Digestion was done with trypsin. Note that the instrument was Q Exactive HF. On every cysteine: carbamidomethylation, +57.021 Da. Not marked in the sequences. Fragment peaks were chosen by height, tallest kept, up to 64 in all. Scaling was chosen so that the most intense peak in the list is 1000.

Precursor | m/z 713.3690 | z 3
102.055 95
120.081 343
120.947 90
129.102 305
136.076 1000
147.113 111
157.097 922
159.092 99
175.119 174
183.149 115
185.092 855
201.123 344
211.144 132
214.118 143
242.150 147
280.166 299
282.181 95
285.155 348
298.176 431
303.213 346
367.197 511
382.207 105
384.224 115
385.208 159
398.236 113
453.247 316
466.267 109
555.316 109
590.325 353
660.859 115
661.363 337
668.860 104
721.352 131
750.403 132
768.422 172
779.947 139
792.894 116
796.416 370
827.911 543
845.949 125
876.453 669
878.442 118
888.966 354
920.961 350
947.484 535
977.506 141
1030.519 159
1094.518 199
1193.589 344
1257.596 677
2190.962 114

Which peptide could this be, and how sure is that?
1) SPISVAAAAIYM(ox)ASQASAEKR 0.99

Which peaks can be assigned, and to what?
102.055 imm E | 136.076 imm Y | 157.097 a2 | 175.119 y1 | 183.149 internal PI-CO | 185.092 b2 | 201.123 internal IS | 211.144 internal PI | 214.118 internal AAA | 242.150 internal VAA | 280.166 b3-H2O | 285.155 internal AAAA | 298.176 b3 | 303.213 y2 | 367.197 b4-H2O | 385.208 b4 | 466.267 b5-H2O | 555.316 b6 | 590.325 y5 | 661.363 y6 | 721.352 y13²⁺ | 768.422 b9 | 827.911 y16²⁺ | 876.453 y8 | 888.966 y18-CH4SO²⁺ | 920.961 y18²⁺ | 947.484 y9 | 977.506 y19²⁺ | 1094.518 y10 | 1193.589 y11-CH4SO | 1257.596 y11

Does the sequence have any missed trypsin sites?
Missed cleavages: 1; C-terminal to K20.